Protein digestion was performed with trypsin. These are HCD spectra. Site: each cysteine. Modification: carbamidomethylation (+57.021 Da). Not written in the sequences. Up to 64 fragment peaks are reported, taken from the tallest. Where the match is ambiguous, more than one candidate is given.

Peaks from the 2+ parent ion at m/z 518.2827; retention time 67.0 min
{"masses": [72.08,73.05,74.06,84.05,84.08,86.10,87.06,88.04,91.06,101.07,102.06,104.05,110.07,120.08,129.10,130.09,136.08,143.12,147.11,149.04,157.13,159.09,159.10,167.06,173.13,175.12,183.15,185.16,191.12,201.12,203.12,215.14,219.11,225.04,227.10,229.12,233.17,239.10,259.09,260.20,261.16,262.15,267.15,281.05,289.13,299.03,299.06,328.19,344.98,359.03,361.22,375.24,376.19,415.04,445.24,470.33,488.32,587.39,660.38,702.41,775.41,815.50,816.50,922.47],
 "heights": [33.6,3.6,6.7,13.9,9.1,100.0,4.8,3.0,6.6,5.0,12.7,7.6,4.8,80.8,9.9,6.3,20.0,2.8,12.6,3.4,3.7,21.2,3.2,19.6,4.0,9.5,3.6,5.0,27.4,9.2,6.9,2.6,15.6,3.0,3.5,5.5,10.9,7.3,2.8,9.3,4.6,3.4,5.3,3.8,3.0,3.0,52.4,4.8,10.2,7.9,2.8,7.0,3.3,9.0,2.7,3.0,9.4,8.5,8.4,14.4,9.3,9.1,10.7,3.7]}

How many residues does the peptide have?
It contains 8 residues.

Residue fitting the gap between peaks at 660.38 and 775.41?
Delta = 115.03; match: aspartate (D) (residue mass 115.03).

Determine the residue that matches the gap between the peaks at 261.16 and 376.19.
The residue matching the gap of 115.03 is aspartate (D), residue mass 115.03.

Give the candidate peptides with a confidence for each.
LFDWLVSR
P(correct): 90%

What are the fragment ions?
86.10 is imm. L/I, 120.08 is imm. F, 72.08 is imm. V, 159.09 is imm. W, 233.17 is a2, 175.12 is y1, 775.41 is y6, 660.38 is y5, 261.16 is b2, 922.47 is y7, 262.15 is y2, 376.19 is b3, 88.04 is imm. D, 361.22 is y3

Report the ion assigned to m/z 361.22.
m/z 361.22 is y3: the last 3 residues (VSR), charge 1+.

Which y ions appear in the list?
y1, y2, y3, y5, y6 and y7.

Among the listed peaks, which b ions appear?
b2 and b3.

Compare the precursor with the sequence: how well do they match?
Using the theoretical m/z of 518.2847, one obtains an error of -3.9 ppm.